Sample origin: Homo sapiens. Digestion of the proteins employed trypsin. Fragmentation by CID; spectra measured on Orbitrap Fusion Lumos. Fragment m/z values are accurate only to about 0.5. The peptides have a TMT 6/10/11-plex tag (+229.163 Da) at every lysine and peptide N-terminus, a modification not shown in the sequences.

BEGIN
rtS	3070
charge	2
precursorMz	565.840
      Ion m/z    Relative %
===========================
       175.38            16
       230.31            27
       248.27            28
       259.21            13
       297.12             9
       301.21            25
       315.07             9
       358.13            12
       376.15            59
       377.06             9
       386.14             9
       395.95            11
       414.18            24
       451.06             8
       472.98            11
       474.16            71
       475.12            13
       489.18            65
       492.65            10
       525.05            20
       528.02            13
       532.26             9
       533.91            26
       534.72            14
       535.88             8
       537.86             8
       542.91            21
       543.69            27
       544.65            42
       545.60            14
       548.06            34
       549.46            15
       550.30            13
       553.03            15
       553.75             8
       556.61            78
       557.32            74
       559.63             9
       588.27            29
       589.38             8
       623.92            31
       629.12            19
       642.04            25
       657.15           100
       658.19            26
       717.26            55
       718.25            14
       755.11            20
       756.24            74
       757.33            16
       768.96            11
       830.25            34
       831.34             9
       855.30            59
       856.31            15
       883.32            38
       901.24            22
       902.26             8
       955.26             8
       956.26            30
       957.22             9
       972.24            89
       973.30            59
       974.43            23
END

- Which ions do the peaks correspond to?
  474.16: y(4) | 717.26: y(6) | 830.25: y(7) | 414.18: b(2) | 528.02: b(3) | 657.15: b(4) | 756.24: b(5) | 855.30: b(6) | 956.26: b(7) | 386.14: a(2) | 556.61: parent-H2O^2 | 475.12: y(4) 13C | 658.19: b(4) 13C | 718.25: y(6) 13C | 757.33: b(5) 13C | 831.34: y(7) 13C | 856.31: b(6) 13C | 957.22: b(7) 13C

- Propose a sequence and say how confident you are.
  1. AINEVVTR (very strong, 99%)